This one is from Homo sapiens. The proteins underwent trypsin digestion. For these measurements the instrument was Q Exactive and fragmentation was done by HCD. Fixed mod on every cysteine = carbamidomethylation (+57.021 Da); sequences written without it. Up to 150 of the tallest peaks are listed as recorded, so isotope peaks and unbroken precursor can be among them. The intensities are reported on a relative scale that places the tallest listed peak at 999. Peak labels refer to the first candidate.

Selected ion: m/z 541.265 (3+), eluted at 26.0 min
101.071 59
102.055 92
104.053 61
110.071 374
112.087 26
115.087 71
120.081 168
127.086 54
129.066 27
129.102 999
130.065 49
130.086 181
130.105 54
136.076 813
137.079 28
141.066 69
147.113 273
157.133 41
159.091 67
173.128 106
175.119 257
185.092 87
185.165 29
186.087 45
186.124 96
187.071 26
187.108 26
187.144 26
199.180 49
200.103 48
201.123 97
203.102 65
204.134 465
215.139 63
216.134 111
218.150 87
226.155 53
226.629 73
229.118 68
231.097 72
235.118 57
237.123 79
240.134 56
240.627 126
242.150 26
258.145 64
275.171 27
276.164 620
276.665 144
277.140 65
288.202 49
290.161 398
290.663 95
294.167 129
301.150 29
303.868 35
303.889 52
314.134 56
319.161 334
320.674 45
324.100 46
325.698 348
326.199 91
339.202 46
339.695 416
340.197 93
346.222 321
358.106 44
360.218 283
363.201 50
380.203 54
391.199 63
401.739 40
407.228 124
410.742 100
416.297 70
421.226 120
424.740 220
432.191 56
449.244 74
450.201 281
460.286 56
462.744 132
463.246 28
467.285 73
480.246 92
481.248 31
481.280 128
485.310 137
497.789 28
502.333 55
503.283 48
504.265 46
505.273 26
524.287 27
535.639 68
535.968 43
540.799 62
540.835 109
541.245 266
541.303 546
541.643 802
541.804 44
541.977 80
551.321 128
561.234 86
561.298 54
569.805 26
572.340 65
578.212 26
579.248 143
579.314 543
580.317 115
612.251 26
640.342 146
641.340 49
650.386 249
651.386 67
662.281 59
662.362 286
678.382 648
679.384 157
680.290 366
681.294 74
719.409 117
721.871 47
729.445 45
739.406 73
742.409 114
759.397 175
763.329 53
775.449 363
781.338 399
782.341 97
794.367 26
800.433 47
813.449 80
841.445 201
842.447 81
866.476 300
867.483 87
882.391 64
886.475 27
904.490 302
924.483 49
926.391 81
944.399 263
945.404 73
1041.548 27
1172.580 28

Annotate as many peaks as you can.
102.055 -> immonium E; 104.053 -> immonium M; 110.071 -> immonium H; 112.087 -> immonium R-NH3; 129.102 -> y(1)-H2O; 130.086 -> y(1)-NH3; 130.105 -> y(1)-H2O M+1; 136.076 -> immonium Y; 137.079 -> immonium Y M+1; 147.113 -> y(1); 159.091 -> immonium W; 185.092 -> int(TT-H2O); 186.124 -> y(2)-H2O; 187.108 -> y(2)-NH3; 203.102 -> int(TT); 204.134 -> y(2); 231.097 -> int(TE); 240.627 -> b(3)^2; 277.140 -> b(2)-NH3; 290.161 -> b(4)^2; 290.663 -> b(4)^2 M+1; 294.167 -> b(2); 301.150 -> y(3)-H2O; 319.161 -> y(3); 339.695 -> b(5)^2; 340.197 -> b(5)^2 M+1; 421.226 -> b(6)^2; 432.191 -> y(4)-H2O; 450.201 -> y(4); 462.744 -> b(7)-H2O^2; 463.246 -> b(7)-H2O^2 M+1; 480.246 -> b(3); 481.248 -> b(3) M+1; 551.321 -> a(4); 561.234 -> y(5)-H2O; 579.248 -> y(5); 579.314 -> b(4); 580.317 -> b(4) M+1; 650.386 -> a(5); 651.386 -> a(5) M+1; 662.281 -> y(6)-H2O; 678.382 -> b(5); 679.384 -> b(5) M+1; 680.290 -> y(6); 681.294 -> y(6) M+1; 763.329 -> y(7)-H2O; 781.338 -> y(7); 782.341 -> y(7) M+1; 813.449 -> a(6); 841.445 -> b(6); 842.447 -> b(6) M+1; 924.483 -> b(7)-H2O; 926.391 -> y(8)-H2O; 944.399 -> y(8); 945.404 -> y(8) M+1; 1172.580 -> b(9)

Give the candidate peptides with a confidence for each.
  HRWVVYTTEMN(deam)GK [confident, 99%]

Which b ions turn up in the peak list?
b2, b3, b4, b5, b6 and b9.

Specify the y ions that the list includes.
y1, y2, y3, y4, y5, y6, y7 and y8.

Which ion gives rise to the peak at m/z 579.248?
m/z 579.248, ion y(5), the last 5 residues (EMNGK), charge 1+.